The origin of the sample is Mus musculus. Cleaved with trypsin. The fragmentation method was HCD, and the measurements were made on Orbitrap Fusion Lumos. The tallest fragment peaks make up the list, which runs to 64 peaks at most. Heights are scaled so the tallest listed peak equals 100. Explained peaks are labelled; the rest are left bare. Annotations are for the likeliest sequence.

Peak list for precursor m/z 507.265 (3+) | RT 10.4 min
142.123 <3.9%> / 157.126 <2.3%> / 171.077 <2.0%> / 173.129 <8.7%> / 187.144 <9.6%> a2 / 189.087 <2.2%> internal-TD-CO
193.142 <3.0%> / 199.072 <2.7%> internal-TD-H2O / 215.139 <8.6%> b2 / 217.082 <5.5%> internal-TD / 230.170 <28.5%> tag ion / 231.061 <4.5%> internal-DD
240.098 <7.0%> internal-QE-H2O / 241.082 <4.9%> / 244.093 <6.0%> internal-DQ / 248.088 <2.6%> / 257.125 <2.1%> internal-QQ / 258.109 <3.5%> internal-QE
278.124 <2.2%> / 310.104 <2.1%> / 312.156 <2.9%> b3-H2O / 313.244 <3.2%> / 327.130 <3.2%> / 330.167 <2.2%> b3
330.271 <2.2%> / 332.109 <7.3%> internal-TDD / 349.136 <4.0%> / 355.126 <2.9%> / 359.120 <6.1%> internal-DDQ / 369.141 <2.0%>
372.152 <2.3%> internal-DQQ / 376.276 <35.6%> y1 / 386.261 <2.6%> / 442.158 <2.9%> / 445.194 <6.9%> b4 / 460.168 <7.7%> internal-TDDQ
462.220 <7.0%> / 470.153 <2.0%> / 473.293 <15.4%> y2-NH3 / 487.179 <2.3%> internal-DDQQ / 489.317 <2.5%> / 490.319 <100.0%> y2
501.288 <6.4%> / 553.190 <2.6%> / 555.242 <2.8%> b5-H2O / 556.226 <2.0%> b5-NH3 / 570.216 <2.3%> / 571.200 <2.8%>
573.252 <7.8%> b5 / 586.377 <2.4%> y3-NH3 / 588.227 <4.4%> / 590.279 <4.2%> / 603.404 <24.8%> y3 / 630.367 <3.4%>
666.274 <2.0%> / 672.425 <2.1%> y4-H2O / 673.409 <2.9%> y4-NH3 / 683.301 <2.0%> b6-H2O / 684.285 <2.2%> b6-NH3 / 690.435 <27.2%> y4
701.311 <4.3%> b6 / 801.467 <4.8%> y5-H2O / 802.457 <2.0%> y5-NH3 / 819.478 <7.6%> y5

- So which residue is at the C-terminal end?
  That is lysine (K).

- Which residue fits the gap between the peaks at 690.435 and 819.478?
  The two peaks differ by 129.043; this matches glutamate (E), residue mass 129.043.

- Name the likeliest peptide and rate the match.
  ITDDQQESLNK[+229.1629]
Assignment confidence: secure

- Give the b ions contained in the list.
  b2, b3, b4, b5 and b6.